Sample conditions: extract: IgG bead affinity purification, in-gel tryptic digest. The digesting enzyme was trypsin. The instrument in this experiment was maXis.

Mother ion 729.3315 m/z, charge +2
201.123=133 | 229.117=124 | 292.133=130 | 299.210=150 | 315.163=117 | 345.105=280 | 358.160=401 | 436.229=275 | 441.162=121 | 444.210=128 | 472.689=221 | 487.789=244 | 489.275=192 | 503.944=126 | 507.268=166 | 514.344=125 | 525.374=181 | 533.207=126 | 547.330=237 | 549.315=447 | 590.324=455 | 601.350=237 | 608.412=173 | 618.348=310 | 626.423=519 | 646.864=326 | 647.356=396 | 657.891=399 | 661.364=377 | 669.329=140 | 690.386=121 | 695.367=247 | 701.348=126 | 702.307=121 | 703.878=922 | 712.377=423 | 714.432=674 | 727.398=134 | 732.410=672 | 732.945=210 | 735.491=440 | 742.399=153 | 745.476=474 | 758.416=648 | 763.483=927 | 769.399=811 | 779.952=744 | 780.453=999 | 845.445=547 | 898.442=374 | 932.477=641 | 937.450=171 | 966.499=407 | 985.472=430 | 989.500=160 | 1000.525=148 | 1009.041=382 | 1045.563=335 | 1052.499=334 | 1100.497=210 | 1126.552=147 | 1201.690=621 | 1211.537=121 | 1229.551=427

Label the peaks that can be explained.
436.229 = y3, 549.315 = y4, 712.377 = y5, 769.399 = y6, 898.442 = y7, 985.472 = y8, 1100.497 = y9, 1229.551 = y10, 229.117 = b2, 358.160 = b3, 1211.537 = y10-H2O, 201.123 = a2

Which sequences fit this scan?
#1 DLEDSEGYIFNR (0.99)

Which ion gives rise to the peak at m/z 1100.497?
Ion: y9. m/z: 1100.497. Corresponds to the last 9 residues (DSEGYIFNR), charge 1+.

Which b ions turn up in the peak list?
b2 and b3.

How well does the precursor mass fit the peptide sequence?
Since the calculated m/z is 729.3308, the error works out to +1.0 ppm.

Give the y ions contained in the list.
y3, y4, y5, y6, y7, y8, y9 and y10.